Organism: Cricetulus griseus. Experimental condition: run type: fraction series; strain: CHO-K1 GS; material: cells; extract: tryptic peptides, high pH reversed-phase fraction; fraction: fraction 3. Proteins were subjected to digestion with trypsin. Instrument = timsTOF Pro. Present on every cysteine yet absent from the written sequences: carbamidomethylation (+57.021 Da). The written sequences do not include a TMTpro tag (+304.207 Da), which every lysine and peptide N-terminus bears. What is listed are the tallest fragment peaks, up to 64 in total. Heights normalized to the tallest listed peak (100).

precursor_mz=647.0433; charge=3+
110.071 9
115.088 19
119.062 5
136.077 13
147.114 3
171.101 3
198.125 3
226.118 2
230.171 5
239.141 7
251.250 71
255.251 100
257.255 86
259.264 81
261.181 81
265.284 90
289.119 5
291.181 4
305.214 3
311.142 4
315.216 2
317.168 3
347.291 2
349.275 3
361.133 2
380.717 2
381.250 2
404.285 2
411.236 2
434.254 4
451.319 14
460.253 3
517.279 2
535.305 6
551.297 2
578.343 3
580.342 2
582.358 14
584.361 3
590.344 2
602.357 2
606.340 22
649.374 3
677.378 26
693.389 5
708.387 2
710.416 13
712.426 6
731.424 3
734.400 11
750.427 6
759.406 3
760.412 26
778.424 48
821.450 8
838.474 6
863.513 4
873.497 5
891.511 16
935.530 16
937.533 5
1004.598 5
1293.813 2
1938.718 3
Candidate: ETAATLLPQQMK (99%)
Chemical formula: C73[13C]14H149N17[15N]4O25S | Monoisotopic mass: 1938.1105 Da | Bond coverage: 11 of 11 | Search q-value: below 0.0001 | Observed mass: 1938.108 Da | Order not shown by the fragments: none
Fragment assignments: 305.214 = whole tag | 434.254 = b1 | 451.319 = y1 | 535.305 = b2 | 578.343 = a3 | 582.358 = y2 | 606.340 = b3 | 677.378 = b4 | 693.389 = y3-NH3 | 710.416 = y3 | 750.427 = a5 | 760.412 = b5-H2O | 778.424 = b5 | 821.450 = y4-NH3 | 838.474 = y4 | 863.513 = a6 | 873.497 = b6-H2O | 891.511 = b6 | 935.530 = y5 | 1004.598 = b7